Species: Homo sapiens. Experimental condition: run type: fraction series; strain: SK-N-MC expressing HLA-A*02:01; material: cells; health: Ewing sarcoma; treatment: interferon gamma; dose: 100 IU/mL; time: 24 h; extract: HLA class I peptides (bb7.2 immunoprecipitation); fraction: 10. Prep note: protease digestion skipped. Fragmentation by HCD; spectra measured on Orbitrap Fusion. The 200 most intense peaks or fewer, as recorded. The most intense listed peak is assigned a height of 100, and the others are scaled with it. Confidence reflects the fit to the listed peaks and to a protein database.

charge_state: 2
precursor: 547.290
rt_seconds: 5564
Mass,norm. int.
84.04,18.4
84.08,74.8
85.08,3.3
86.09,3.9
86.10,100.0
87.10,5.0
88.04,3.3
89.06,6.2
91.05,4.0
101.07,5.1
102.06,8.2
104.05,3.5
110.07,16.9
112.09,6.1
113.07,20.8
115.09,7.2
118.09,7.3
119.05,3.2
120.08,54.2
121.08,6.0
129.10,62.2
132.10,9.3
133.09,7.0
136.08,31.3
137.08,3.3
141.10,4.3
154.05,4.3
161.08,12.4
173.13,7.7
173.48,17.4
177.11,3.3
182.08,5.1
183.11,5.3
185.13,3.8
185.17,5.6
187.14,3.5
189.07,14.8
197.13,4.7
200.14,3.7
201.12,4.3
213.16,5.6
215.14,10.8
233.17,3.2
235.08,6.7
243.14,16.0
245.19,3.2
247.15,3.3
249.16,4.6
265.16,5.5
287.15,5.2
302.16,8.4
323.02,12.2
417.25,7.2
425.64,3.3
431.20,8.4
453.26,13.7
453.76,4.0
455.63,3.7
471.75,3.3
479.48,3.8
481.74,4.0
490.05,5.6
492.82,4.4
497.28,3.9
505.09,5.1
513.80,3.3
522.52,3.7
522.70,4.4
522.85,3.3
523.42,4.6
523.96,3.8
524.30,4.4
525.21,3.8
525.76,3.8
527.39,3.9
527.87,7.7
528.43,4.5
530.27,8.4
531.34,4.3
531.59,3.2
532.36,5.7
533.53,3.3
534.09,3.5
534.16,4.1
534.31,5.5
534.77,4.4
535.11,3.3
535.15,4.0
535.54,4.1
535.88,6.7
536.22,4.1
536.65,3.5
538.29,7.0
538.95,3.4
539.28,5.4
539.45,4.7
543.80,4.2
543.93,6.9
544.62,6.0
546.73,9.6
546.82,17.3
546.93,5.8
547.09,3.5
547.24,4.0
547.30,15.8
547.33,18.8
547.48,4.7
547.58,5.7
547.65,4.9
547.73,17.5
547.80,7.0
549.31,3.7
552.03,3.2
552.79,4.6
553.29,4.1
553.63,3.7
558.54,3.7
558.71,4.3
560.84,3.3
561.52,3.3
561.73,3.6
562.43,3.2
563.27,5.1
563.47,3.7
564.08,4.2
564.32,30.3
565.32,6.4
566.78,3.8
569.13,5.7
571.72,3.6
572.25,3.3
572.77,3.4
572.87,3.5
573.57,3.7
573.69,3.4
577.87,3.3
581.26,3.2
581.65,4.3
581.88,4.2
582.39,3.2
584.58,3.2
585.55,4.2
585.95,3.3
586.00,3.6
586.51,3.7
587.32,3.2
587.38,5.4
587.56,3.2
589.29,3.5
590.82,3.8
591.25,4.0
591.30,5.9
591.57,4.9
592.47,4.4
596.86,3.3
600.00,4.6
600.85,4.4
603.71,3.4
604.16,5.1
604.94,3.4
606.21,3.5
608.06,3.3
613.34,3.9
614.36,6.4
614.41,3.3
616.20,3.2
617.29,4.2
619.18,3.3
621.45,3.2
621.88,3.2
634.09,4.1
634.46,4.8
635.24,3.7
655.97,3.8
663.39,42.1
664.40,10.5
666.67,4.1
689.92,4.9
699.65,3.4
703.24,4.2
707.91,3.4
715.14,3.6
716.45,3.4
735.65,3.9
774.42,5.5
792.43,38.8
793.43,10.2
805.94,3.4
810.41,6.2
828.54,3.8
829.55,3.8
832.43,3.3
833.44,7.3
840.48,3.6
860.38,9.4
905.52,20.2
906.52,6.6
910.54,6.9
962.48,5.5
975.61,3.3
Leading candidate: GMLEVFREL
Confidence: 0.99
Competing matches: none close
Elemental formula: C49H80N12O14S
Bonds covered: 7 of 8
Protein match: Tripartite motif-containing protein 5 (TRIM5, Q9C035)
Measured neutral mass: 1092.565 Da
Order taken from the database: G1-M2
Fragment matches:
132.10,y1
417.25,y3
564.32,y4
663.39,y5
792.43,y6
905.52,y7
453.26,y7++
189.07,b2
302.16,b3
431.20,b4
530.27,b5
833.44,b7
962.48,b8
481.74,b8++
243.14,y2-H2O
774.42,y6-H2O
161.08,a2
547.30,parent++
84.04,imm. E-H2O
86.10,imm. L/I
102.06,imm. E
104.05,imm. M
112.09,imm. R-NH3
120.08,imm. F
87.10,imm. L/I isotope
121.08,imm. F isotope
453.76,y7++ isotope
565.32,y4 isotope
664.40,y5 isotope
793.43,y6 isotope
906.52,y7 isotope